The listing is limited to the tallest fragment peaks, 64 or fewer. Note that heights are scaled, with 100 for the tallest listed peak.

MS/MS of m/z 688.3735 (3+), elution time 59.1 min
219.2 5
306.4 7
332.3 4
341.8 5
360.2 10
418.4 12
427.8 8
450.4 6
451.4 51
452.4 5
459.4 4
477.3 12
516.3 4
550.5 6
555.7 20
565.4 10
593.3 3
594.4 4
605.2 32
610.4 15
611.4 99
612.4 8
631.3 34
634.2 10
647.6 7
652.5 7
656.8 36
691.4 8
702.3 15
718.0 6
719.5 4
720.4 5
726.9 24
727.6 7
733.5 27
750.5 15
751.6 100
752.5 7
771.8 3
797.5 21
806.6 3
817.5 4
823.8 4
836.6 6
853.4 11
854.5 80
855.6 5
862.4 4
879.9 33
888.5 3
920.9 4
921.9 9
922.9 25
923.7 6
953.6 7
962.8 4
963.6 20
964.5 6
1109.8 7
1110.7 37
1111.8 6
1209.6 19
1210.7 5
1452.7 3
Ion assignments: 451.4 y_1 +K(+304.21), 611.4 y_2 +C(+57.02), 306.4 y_2^2, 341.8 y_3^2 +A, 797.5 y_4 +D, 854.5 y_5 +G, 427.8 y_5^2, 953.6 y_6 +V, 477.3 y_6^2, 656.8 y_9^2 +PDF, 418.4 b_1 +(+304.21)-L, 565.4 b_2 +F, 652.5 b_3 +S, 751.6 b_4 +V, 963.6 b_6 +PD, 1110.7 b_7 +F, 555.7 b_7^2, 1209.6 b_8 +V, 605.2 b_8^2, 634.2 b_9^2 +G, 691.4 b_10^2 +D, 1452.7 b_11 +A, 726.9 b_11^2, 594.4 y_2-NH3, 733.5 b_4-H2O, 718.0 b_11-H2O^2, 452.4 y_1 iso1, 612.4 y_2 iso1, 752.5 b_4 iso1, 855.6 y_5 iso1, 964.5 b_6 iso1, 1111.8 b_7 iso1, 1210.7 b_8 iso1
Rank 1: (+304.21)-LFSVPDFVGDAC(+57.02)K(+304.21) (prob. 99%)
Mods: an iTRAQ 8-plex tag on the N-terminus, carbamidomethylation on C12 and an iTRAQ 8-plex tag on K13 | Formula: C80[13C]14H147N21[15N]2O26S | Backbone bonds with an ion: 11 of 12 | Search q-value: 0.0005 | Observed mass: 2062.099 Da | Residues whose order the peaks leave open: P5-D6

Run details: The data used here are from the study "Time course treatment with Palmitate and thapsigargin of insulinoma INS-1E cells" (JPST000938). The sample derives from Rattus rattus. Recorded for this sample: material: INS-1E insulinoma cells; strain: INS-1E. The proteins were cleaved with trypsin. Peptides were fragmented with CID and the spectra were recorded on LTQ Orbitrap Velos. Fragment m/z values are accurate only to about 0.5.